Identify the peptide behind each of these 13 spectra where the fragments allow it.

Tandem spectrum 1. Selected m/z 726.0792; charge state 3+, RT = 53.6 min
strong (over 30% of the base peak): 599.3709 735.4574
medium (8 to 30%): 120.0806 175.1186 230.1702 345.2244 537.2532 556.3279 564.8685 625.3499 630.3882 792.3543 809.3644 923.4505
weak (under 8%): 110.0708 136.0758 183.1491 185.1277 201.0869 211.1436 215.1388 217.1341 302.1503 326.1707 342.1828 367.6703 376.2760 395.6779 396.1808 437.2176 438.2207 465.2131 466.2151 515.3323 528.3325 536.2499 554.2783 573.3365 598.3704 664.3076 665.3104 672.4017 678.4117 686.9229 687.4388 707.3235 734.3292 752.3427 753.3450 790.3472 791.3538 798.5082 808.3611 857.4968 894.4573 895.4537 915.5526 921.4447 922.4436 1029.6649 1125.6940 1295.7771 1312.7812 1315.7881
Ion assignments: no assignments
Likeliest peptide: unknown
Precursor neutral mass: 2175.216 Da

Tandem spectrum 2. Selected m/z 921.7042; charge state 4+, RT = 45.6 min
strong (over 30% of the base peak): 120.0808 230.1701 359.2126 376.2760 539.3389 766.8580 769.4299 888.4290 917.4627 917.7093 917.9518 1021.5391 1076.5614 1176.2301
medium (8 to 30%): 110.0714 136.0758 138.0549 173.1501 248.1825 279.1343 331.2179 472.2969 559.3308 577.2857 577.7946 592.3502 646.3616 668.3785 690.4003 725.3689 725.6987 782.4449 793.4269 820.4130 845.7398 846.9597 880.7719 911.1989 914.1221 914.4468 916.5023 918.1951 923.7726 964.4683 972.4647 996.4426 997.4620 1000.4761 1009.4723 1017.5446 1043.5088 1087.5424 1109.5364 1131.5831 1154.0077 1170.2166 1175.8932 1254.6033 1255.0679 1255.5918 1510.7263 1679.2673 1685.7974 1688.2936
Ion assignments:
mz,ion
376.2760,y1
539.3389,y2
668.3785,y3
769.4299,y4
916.5023,y5
1017.5446,y6
1131.5831,y7
766.8580,y10++
996.4426,y14++
888.4290,y18+++
964.4683,y20+++
359.2126,b1
472.2969,b2
559.3308,b3
646.3616,b4
793.4269,b5
1021.5391,b7
782.4449,b10++
846.9597,b11++
1076.5614,b15++
1510.7263,y21-H2O++
331.2179,a1
120.0808,imm F
136.0758,imm Y
230.1701,whole tag
Likeliest peptide: (tmt)-ELSSFIDK(tmt)GQELC(cam)ADYSENTFTEYK(tmt) + a sodium ion in place of a proton (+21.982 Da) (site open)
Match confidence: strong, 90%
Protein match: Vitamin D-binding protein (GC, P02774)
Location: 395-419
Precursor neutral mass: 3682.788 Da

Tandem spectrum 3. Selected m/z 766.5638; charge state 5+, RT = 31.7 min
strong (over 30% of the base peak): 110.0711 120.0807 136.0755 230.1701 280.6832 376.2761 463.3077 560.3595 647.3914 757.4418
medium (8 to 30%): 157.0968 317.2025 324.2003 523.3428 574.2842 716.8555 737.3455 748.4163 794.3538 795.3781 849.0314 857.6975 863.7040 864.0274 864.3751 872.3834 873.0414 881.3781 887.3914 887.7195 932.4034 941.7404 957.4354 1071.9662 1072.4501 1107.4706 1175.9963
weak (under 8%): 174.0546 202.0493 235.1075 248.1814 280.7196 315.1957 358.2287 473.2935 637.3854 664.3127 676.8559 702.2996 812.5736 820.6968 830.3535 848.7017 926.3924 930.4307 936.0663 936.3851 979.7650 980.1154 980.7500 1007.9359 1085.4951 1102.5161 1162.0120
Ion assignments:
mz,ion
376.2761,y1
463.3077,y2
560.3595,y3
280.6832,y3++
647.3914,y4
324.2003,y4++
317.2025,b1
574.2842,b3
737.3455,b4
957.4354,b6
1085.4951,b7
1107.4706,b16++
1175.9963,b17++
863.7040,b19+++
887.3914,b20+++
941.7404,b21+++
315.1957,y4-H2O++
235.1075,internal AY
110.0711,imm H
120.0807,imm F
136.0755,imm Y
230.1701,whole tag
887.7195,b20+++ iso1
Likeliest peptide: (tmt)-SPC(cam)YGYQW(diox)VSEEHEEAHHTAYLVFSPSK(tmt)
Match confidence: moderate, 75%
Precursor neutral mass: 3827.783 Da

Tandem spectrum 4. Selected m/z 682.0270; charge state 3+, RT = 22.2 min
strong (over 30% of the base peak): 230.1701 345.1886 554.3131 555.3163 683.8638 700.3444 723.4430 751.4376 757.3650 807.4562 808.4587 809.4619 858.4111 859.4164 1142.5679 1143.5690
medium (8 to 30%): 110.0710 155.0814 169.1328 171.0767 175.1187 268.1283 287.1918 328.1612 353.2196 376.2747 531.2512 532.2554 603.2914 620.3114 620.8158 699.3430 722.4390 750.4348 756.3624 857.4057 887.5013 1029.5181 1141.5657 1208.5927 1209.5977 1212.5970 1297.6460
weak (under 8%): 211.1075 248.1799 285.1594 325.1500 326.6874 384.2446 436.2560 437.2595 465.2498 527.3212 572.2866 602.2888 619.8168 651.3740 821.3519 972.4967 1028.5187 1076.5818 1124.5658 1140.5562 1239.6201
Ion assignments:
mz,ion
175.1187,y1
345.1886,y3
531.2512,y5
602.2888,y6
699.3430,y7
756.3624,y8
857.4057,y9
1140.5562,y12
287.1918,b1
384.2446,b2
554.3131,b4
750.4348,b6
807.4562,b7
328.1612,y3-NH3
722.4390,a6
268.1283,internal PP(ox)G
325.1500,internal GPP(ox)G
230.1701,whole tag
Likeliest peptide: (tmt)-GPP(ox)GPVGPP(ox)GLTGPAGEP(ox)GR
Match confidence: moderate, 65%
Other possibilities: (tmt)-GPP(ox)GPVGP(ox)PGLTGPAGEP(ox)GR, very weak, 5%
Localization is not certain.
Precursor neutral mass: 2043.059 Da

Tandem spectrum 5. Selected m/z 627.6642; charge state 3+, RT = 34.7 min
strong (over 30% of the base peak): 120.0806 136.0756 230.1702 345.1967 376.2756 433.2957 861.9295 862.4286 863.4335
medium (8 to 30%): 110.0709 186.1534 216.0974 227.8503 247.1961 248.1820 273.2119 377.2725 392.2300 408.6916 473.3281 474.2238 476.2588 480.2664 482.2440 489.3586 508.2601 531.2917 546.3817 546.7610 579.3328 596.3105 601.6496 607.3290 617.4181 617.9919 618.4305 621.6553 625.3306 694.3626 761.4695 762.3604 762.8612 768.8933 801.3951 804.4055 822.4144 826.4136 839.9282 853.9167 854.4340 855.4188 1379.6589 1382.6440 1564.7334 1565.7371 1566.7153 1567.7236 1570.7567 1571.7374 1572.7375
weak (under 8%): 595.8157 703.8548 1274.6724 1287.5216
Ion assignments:
mz,ion
376.2756,y1
433.2957,y2
546.3817,y3
617.4181,y4
761.4695,y6
768.8933,y12++
345.1967,b1
508.2601,b2
607.3290,b3
694.3626,b4
822.4144,b5
804.4055,b5-H2O
480.2664,a2
579.3328,a3
621.6553,precursor-H2O+++
216.0974,internal GSA
120.0806,imm F
136.0756,imm Y
230.1702,whole tag
Likeliest peptide: (tmt)-DYVSQFEGSALGK(tmt) plus a sodium ion in place of a proton (+21.982 Da), site not determined
Match confidence: strong, 90%
Protein match: Apolipoprotein A-I (APOA1, P02647)
Location: 52-64
Precursor neutral mass: 1879.971 Da

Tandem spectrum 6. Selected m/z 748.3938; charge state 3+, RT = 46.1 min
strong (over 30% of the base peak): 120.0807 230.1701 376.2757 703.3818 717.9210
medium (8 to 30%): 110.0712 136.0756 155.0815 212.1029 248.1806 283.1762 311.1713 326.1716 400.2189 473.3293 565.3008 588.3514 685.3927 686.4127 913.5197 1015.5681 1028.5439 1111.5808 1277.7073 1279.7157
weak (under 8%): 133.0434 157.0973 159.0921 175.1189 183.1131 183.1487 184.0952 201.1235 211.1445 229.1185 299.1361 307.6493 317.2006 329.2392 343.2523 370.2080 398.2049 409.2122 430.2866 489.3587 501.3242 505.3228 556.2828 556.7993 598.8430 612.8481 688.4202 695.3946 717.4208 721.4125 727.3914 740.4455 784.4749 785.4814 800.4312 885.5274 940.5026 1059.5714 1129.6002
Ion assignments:
mz,ion
400.2189,y5
329.2392,b1
430.2866,b2
501.3242,b3
588.3514,b4
703.3818,b5
800.4312,b6
913.5197,b7
1028.5439,b8
1129.6002,b9
1111.5808,b9-H2O
473.3293,a3
885.5274,a7
212.1029,internal PGG
299.1361,internal SPGG
311.1713,internal PGGV
326.1716,internal DPL
230.1701,whole tag
Likeliest peptide: (tmt)-VTASDPLDTLGSEGALSPGGVA
Match confidence: strong, 90%
PTMs: a TMT 6/10/11-plex tag on the N-terminus
Precursor mass error: +2.9 ppm
Precursor neutral mass: 2242.160 Da
Stretches of unproven order: L10-S17, P18-A22

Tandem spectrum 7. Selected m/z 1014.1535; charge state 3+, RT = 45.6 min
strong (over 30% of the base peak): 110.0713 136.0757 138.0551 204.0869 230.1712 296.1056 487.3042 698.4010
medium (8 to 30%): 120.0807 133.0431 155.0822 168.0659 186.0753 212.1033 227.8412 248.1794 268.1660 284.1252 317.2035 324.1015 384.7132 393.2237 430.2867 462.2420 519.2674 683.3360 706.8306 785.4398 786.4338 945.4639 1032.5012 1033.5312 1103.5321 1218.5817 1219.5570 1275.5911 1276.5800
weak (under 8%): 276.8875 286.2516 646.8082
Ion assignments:
mz,ion
317.2035,b1
430.2867,b2
487.3042,b3
698.4010,b5
785.4398,b6
945.4639,b7
1032.5012,b8
1103.5321,b9
212.1033,internal GPG
268.1660,internal LGP
110.0713,imm H
133.0431,imm C(cam)
136.0757,imm Y
230.1712,whole tag
Likeliest peptide: (tmt)-SLGPNSC(cam)SANGPGLYLIHGPNLYC(cam)YS
Match confidence: strong, 90%
PTMs: a TMT 6/10/11-plex tag on the N-terminus, carbamidomethylation on C7 and carbamidomethylation on C24
Precursor mass error: -1.1 ppm
Protein match: Hemopexin (HPX, P02790)
Location: 412-437
Precursor neutral mass: 3039.439 Da
Stretches of unproven order: P4-N5, N10-S26

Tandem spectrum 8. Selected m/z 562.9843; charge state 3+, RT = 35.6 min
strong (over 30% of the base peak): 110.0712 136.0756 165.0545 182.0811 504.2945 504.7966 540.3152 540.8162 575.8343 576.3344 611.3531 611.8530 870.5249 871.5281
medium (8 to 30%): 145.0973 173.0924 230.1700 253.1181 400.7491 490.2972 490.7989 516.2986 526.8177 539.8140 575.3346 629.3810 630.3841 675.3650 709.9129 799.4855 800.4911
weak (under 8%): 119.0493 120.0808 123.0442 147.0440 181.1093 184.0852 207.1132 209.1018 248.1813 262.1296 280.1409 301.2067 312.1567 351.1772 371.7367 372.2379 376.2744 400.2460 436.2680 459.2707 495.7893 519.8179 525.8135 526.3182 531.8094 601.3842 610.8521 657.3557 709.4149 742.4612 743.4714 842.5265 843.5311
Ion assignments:
mz,ion
182.0811,y1
253.1181,y2
301.2067,b1
516.2986,b4
629.3810,b5
742.4612,b6
799.4855,b7
870.5249,b8
504.2945,b9++
539.8140,b10++
575.3346,b11++
610.8521,b12++
601.3842,a5
842.5265,a8
280.1409,internal AHA
351.1772,internal AHAA
110.0712,imm H
136.0756,imm Y
230.1700,whole tag
Likeliest peptide: (tmt)-ASAGLLGAHAAAITAY
Match confidence: very strong, 99%
PTMs: a TMT 6/10/11-plex tag on the N-terminus
Precursor mass error: +0.4 ppm
Precursor neutral mass: 1685.931 Da
Stretches of unproven order: S2-G4, I13-T14

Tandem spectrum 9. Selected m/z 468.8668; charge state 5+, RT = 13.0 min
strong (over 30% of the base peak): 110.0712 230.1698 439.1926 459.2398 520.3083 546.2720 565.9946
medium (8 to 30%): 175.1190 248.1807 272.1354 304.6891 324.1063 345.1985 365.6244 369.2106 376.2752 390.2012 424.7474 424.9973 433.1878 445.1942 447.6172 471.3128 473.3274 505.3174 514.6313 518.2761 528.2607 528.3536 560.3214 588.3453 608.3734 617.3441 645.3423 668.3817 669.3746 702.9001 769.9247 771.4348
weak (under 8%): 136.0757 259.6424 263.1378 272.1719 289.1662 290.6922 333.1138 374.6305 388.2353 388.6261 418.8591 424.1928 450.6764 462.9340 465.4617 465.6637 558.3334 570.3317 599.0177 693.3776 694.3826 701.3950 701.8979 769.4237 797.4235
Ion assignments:
mz,ion
376.2752,y1
473.3274,y2
528.3536,y5++
447.6172,y7+++
520.3083,y8+++
565.9946,y9+++
599.0177,y10+++
345.1985,b1
459.2398,b2
546.2720,b3
645.3423,b4
471.3128,y4-NH3++
528.2607,b3-H2O
518.2761,a3
617.3441,a4
465.4617,precursor-NH3^5
110.0712,imm H
230.1698,whole tag
465.6637,precursor-NH3^5 iso1
Likeliest peptide: (tmt)-DNSVHW(diox)ERPQK(tmt)PK(tmt)
Match confidence: strong, 85%
PTMs: a TMT 6/10/11-plex tag on the N-terminus, dioxidation on W6, a TMT 6/10/11-plex tag on K11 and a TMT 6/10/11-plex tag on K13
Precursor mass error: +0.9 ppm
Protein match: Alpha-2-macroglobulin (A2M, P01023)
Location: 1178-1190
Precursor neutral mass: 2339.298 Da
Stretches of unproven order: E7-R8, P9-K11

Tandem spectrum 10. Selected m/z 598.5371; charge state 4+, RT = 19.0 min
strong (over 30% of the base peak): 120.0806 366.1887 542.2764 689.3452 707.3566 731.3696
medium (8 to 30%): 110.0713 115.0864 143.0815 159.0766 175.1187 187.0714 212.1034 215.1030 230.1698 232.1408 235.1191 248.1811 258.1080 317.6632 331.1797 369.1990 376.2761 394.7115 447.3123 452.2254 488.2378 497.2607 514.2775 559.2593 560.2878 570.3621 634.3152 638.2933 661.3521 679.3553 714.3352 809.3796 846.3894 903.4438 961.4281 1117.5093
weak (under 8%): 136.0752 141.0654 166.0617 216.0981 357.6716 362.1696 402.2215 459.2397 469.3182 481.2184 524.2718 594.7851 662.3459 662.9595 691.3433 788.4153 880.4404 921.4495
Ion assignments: no assignments
Likeliest peptide: unassigned
Precursor neutral mass: 2390.119 Da

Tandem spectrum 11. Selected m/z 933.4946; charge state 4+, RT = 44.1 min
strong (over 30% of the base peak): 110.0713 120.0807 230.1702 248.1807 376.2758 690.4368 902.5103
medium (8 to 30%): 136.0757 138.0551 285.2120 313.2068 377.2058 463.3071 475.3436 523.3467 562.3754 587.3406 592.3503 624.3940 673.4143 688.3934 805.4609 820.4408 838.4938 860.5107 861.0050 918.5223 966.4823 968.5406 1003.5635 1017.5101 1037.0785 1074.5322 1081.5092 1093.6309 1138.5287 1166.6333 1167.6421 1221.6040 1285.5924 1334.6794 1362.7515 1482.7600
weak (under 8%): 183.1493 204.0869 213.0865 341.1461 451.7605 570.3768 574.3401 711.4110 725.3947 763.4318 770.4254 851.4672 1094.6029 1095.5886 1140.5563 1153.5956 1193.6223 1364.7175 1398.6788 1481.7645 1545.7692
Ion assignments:
mz,ion
376.2758,y1
475.3436,y2
562.3754,y3
690.4368,y4
805.4609,y5
902.5103,y6
451.7605,y6++
1003.5635,y7
1166.6333,y8
1362.7515,y10
860.5107,y11++
968.5406,y13++
1037.0785,y14++
1093.6309,y15++
377.2058,b1
587.3406,b3
688.3934,b4
851.4672,b5
966.4823,b6
1081.5092,b7
1138.5287,b8
1285.5924,b9
1398.6788,b10
1545.7692,b11
1364.7175,b19++
673.4143,y4-NH3
523.3467,b3-CH4SO
624.3940,b4-CH4SO
1017.5101,b7-CH4SO
1074.5322,b8-CH4SO
1221.6040,b9-CH4SO
1334.6794,b10-CH4SO
213.0865,internal PD
341.1461,internal PDQ
574.3401,internal TDK(tmt)
110.0713,imm H
120.0807,imm F
136.0757,imm Y
230.1702,whole tag
861.0050,y11++ iso1
Likeliest peptide: (tmt)-M(ox)PITYDN(deam)GFLFIHTDK(tmt)PVYTPDQSVK(tmt)
Match confidence: very strong, 98%
PTMs: a TMT 6/10/11-plex tag on the N-terminus, oxidation on M1, deamidation on N7, a TMT 6/10/11-plex tag on K16 and a TMT 6/10/11-plex tag on K26
Precursor mass error: -2.1 ppm
Protein match: Complement C5 (C5, P01031)
Location: 117-142
Precursor neutral mass: 3729.949 Da
Stretches of unproven order: P2-I3, T14-D15, P17-V18

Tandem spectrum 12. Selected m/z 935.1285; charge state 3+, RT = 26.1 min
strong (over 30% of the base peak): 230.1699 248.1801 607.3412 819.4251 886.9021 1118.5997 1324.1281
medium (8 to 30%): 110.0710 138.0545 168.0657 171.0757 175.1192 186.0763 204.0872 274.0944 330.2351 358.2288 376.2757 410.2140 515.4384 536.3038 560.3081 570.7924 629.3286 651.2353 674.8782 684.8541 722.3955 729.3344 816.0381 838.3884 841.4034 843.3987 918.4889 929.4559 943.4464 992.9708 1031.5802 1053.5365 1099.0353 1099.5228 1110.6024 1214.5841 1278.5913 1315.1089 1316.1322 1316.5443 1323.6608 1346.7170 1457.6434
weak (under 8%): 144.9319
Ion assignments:
mz,ion
376.2757,y1
536.3038,y2
607.3412,y3
819.4251,y5
410.2140,y5++
918.4889,y6
1031.5802,y7
1457.6434,y10
729.3344,y10++
843.3987,y12++
358.2288,b1
1118.5997,b5
1346.7170,b7
886.9021,b10++
943.4464,b11++
992.9708,b12++
1099.0353,b14++
1214.5841,y16-H2O++
330.2351,a1
929.4559,precursor-NH3+++
230.1699,whole tag
Likeliest peptide: (tmt)-QQC(cam)K(tmt)DIDEC(cam)DIVPDAC(cam)K(tmt) and a sodium ion in place of a proton (+21.982 Da), position not fixed by the fragments
Match confidence: strong, 90%
Protein match: EGF-containing fibulin-like extracellular matrix protein 1 (EFEMP1, Q12805)
Location: 40-56
Precursor neutral mass: 2802.364 Da

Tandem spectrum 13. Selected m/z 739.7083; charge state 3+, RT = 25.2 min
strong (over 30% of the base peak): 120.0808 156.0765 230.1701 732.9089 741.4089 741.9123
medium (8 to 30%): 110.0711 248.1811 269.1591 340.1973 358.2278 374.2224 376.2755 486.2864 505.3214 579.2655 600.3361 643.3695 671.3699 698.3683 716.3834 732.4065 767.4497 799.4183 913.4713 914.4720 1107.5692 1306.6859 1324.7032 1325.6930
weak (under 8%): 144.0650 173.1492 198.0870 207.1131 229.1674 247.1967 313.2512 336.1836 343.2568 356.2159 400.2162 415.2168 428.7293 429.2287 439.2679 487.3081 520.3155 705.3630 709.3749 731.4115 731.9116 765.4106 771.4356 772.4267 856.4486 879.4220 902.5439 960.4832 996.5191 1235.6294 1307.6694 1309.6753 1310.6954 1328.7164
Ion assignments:
mz,ion
156.0765,y1
269.1591,y2
340.1973,y3
439.2679,y4
358.2278,b1
486.2864,b2
600.3361,b3
671.3699,b4
799.4183,b5
856.4486,b6
913.4713,b7
643.3695,a4
415.2168,internal DTVV
110.0711,imm H
120.0808,imm F
230.1701,whole tag
Likeliest peptide: (tmt)-QQNAQGGFSSTQDTVVALH
Match confidence: very strong, 99%
PTMs: a TMT 6/10/11-plex tag on the N-terminus
Precursor mass error: +0.3 ppm
Precursor neutral mass: 2216.103 Da
Stretches of unproven order: F8-V15

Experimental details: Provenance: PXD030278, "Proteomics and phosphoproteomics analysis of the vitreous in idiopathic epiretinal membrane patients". Taxon: Homo sapiens. The sample: material: vitreous humor. Proteolysis was carried out with trypsin. Peptides were fragmented with HCD and the spectra were recorded on Orbitrap Exploris 480.